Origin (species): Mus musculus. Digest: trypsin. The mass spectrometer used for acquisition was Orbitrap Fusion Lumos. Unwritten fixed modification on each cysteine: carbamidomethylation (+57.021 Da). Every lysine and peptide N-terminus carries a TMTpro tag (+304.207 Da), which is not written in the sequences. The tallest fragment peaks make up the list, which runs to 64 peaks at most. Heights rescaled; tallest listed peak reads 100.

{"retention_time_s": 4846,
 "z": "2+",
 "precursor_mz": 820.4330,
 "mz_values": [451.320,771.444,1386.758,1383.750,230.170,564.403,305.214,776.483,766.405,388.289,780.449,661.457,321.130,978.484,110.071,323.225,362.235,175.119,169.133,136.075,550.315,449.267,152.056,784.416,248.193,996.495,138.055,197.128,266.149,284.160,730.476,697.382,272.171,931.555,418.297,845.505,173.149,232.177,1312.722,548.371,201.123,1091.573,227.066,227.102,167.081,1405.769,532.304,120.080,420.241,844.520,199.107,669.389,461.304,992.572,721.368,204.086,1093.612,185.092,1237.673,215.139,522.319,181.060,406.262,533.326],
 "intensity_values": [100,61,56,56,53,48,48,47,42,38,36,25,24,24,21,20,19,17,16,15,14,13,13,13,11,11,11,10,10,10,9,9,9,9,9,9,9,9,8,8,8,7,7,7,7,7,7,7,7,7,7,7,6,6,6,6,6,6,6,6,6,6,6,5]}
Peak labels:
* 451.320 = y_1 +K
* 564.403 = y_2 +L
* 776.483 = y_4 +PD
* 362.235 = b_1 +G
* 449.267 = b_2 +S
* 550.315 = b_3 +T
* 697.382 = b_4 +F
* 845.505 = y_5-H3PO4
* 992.572 = y_6-H3PO4
* 1093.612 = y_7-H3PO4
* 532.304 = b_3-H2O
* 766.405 = b_5-H3PO4
* 978.484 = b_7-H3PO4
* 1091.573 = b_8-H3PO4
* 522.319 = a_3
* 669.389 = a_4
* 771.444 = p-H3PO4²⁺
* 120.080 = immonium F
* 305.214 = tag ion
Rank 1: GSTFS[Phospho]PDLK 99%
Elemental formula: C58[13C]14H117N12[15N]4O24P
Monoisotopic mass: 1638.8515 Da
Error: -0.1 ppm
Matched intensity: 43%
Bond coverage: 7 of 8